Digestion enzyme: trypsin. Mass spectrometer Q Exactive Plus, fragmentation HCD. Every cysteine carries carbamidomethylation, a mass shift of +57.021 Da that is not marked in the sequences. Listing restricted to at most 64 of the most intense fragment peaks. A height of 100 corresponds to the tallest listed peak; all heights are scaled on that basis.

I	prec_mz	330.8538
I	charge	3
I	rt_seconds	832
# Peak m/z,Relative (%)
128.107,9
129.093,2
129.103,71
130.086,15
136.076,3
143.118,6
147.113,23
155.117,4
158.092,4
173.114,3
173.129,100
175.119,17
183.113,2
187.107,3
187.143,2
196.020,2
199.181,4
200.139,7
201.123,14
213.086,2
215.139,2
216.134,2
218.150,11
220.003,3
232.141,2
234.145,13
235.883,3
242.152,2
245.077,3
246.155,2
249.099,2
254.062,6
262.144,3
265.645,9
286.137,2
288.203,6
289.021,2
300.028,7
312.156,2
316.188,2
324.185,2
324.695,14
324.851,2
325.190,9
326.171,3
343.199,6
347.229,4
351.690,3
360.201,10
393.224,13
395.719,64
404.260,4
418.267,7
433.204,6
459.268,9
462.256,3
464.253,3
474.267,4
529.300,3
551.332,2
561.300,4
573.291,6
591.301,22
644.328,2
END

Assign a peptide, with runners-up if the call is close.
1. SIAKEDLSK 99%

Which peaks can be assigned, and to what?
a2 at 173.129 | y1-H2O at 129.103 | y7++ at 395.719 | y1 at 147.113 | y5 at 591.301 | y1-NH3 at 130.086 | b2 at 201.123 | y2 at 234.145 | y6++ at 360.201 | internal AK at 200.139 | y5-H2O at 573.291 | y3 at 347.229 | y4 at 462.256 | b5 at 529.300 | internal ED at 245.077 | y6-NH3++ at 351.690 | b6 at 644.328 | b2-H2O at 183.113 | y2-H2O at 216.134 | p-H2O+++ at 324.851

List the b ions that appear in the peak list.
b2, b5 and b6.

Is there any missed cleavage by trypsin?
The number of missed sites is 1: after K4.

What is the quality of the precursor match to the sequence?
m/z calculated: 330.8537. Resulting error: +0.2 ppm.